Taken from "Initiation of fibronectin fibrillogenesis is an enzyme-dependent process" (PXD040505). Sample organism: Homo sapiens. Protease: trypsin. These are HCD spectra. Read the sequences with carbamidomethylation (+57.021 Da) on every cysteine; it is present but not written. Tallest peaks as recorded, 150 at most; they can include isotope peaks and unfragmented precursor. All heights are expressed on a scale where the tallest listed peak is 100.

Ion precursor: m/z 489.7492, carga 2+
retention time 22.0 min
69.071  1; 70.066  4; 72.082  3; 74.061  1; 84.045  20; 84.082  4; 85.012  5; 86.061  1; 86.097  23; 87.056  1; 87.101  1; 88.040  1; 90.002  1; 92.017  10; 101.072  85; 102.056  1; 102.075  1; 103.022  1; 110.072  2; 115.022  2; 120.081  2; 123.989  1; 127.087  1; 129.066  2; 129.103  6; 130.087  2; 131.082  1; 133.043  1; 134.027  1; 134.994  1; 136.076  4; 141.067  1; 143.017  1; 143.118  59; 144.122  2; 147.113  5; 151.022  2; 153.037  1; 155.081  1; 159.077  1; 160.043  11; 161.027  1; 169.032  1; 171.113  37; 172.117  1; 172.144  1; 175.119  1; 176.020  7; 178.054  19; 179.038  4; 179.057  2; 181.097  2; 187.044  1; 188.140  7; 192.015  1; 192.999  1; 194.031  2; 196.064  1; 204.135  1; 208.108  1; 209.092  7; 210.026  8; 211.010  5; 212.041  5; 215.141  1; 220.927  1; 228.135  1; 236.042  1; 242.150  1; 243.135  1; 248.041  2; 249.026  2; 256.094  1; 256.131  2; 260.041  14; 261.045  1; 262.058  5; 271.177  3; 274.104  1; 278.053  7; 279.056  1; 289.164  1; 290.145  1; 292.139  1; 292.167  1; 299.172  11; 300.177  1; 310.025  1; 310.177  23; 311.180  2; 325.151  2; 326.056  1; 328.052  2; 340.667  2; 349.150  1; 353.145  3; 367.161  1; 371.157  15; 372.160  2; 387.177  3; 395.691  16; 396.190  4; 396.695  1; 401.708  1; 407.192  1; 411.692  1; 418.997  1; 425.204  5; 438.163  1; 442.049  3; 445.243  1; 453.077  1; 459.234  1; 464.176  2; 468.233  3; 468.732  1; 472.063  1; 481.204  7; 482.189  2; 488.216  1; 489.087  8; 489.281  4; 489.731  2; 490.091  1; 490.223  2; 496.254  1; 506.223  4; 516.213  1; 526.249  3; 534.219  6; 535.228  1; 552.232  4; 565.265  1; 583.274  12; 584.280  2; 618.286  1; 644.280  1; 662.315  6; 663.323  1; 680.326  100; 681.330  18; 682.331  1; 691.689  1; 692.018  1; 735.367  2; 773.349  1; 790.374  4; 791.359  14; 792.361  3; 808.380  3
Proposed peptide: GLQPGTDYK
How sure: secure, 99%
Elemental formula: C43H67N11O15; Monoisotopic mass: 977.4818 Da; Error: +2.1 ppm; Matched intensity: 70%; Cleavages seen: 7 of 8; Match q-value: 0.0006; Residues whose order the peaks leave open: G1-L2
Peak annotations: y1 at 147.113, y2 at 310.177, y3 at 425.204, y4 at 526.249, y5 at 583.274, y5++ at 292.139, y6 at 680.326, y6++ at 340.667, y7 at 808.380, b2 at 171.113, b3 at 299.172, y1-H2O at 129.103, y1-NH3 at 130.087, y2-H2O at 292.167, y3-H2O at 407.192, y5-H2O at 565.265, y6-H2O at 662.315, y7-H2O at 790.374, y7-NH3 at 791.359, y7-H2O++ at 395.691, a2 at 143.118, a3 at 271.177, PG-CO internal at 127.087, GT-CO internal at 131.082, GT-H2O internal at 141.067, PG internal at 155.081, GT internal at 159.077, LQ internal at 242.150, GTD-H2O internal at 256.094, PGT internal at 256.131, GTD internal at 274.104, PGTD internal at 371.157, PGTDY internal at 534.219, imm. P at 70.066, imm. T at 74.061, imm. Q-NH3 at 84.045, imm. K-NH3 at 84.082, imm. L/I at 86.097, imm. D at 88.040, imm. Q at 101.072, imm. Y at 136.076, imm. L/I iso1 at 87.101, imm. Q iso1 at 102.075, a2 iso1 at 144.122, b2 iso1 at 172.117, b3 iso1 at 300.177, y2 iso1 at 311.180, PGTD internal iso1 at 372.160, y7-H2O++ iso1 at 396.190, y7-H2O++ iso2 at 396.695, PGTDY internal iso1 at 535.228, y5 iso1 at 584.280, y6-H2O iso1 at 663.323, y6 iso1 at 681.330, y6 iso2 at 682.331, y7-NH3 iso1 at 792.361